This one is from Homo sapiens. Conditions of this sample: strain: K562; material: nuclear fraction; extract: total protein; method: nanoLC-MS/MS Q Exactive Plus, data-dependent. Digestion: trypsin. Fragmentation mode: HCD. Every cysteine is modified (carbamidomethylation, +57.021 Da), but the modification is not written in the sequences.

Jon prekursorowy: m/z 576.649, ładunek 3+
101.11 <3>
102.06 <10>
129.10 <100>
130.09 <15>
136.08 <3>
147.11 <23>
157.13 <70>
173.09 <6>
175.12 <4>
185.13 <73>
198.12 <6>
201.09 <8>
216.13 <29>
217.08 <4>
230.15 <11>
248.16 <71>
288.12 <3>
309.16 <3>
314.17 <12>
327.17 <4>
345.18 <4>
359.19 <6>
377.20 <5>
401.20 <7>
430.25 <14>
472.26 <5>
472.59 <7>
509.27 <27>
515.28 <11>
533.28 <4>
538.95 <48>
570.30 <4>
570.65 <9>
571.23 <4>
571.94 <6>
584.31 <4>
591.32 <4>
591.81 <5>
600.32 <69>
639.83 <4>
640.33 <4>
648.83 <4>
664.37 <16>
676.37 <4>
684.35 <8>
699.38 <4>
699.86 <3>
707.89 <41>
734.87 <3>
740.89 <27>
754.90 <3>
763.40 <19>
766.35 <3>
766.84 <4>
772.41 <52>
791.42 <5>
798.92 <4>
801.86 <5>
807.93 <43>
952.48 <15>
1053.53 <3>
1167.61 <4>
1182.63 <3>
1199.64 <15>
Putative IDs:
1. LAESKPNENRLVETK (99%)
Theoretical neutral mass: 1726.9214 Da
Backbone bonds with an ion: 10 of 14
Precursor neutral mass: 1726.925 Da
Order taken from the database: P6-E8, N9-R10, L11-V12
Marked peaks: 147.11 y1 +K, 248.16 y2 +T, 377.20 y3 +E, 430.25 y7++, 1199.64 y10 +PNE, 600.32 y10++, 664.37 y11++ +K, 707.89 y12++ +S, 472.26 y12+++, 772.41 y13++ +E, 515.28 y13+++, 807.93 y14++ +A, 538.95 y14+++, 185.13 b2 +LA, 314.17 b3 +E, 401.20 b4 +S, 570.30 b10++, 676.37 b12++ +LV, 740.89 b13++ +E, 791.42 b14++ +T, 129.10 y1-H2O, 130.09 y1-NH3, 230.15 y2-H2O, 359.19 y3-H2O, 591.32 y10-H2O++, 591.81 y10-NH3++, 699.38 y12-NH3++, 763.40 y13-H2O++, 798.92 y14-H2O++, 157.13 a2, 570.65 precursor-H2O+++, 173.09 int AE-CO, 198.12 int SK-H2O, 201.09 int AE, 216.13 int SK, 217.08 int ES, 288.12 int AES, 327.17 int ESK-H2O, 345.18 int ESK, 101.11 imm K, 102.06 imm E, 472.59 y12+++ isotope